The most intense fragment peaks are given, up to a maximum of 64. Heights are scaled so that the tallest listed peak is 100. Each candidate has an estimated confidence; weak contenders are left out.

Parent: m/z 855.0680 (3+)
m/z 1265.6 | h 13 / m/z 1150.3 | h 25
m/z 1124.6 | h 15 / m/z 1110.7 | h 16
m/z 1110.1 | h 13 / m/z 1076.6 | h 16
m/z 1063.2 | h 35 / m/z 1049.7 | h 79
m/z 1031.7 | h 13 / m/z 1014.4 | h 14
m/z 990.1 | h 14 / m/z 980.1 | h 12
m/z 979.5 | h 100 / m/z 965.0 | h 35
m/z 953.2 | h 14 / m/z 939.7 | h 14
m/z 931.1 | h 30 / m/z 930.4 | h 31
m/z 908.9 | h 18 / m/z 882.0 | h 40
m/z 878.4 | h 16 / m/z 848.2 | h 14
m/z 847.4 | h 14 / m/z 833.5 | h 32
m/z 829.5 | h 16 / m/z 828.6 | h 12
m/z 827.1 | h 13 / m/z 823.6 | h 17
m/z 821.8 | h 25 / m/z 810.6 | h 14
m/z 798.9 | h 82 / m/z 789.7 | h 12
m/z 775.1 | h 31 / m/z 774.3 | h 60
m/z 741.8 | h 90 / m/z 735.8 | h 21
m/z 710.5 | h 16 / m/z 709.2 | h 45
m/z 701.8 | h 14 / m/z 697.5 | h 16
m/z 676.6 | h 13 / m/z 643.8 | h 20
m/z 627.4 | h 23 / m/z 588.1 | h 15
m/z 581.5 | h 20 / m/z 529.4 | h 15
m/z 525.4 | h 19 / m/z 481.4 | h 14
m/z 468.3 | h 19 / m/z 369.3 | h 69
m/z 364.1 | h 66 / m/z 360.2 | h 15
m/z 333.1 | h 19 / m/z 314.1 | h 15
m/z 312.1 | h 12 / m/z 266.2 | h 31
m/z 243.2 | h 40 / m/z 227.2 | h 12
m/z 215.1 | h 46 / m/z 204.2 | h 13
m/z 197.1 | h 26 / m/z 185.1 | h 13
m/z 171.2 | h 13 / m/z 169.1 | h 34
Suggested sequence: LEPVS(ph)PPS(ph)PPHTDPELELVPPR
Match confidence: 0.99
Mods: phosphorylation on S5 and phosphorylation on S8; Chemical formula: C109H173N27O40P2; Precursor error: +0.5 ppm; Protein's organism: Homo sapiens; Measured neutral mass: 2562.182 Da; Order not shown by the fragments: L1-E2, P3-V4, P7-S8, P9-H11, T12-D13, P14-E15, P20-R22
Fragment ions: y3 369.3, y4 468.3, y5 581.5, y6 710.5, y7 823.6, y9 1049.7, y9++ 525.4, y11 1265.6, y14++ 798.9, y16++ 931.1, y17++ 979.5, y18++ 1063.2, b2 243.2, y9-H2O 1031.7, y15-H3PO4++ 833.5, a2 215.1, a3 312.1, b13-H3PO4++ or y18+++ 709.2, y16-H3PO4++ or y15++ 882.0

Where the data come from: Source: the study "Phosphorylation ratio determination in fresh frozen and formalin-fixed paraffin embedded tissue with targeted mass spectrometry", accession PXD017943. Sample from Homo sapiens. Note that the instrument was Orbitrap Fusion Lumos. Expect fragment mass errors of up to 0.5 m/z.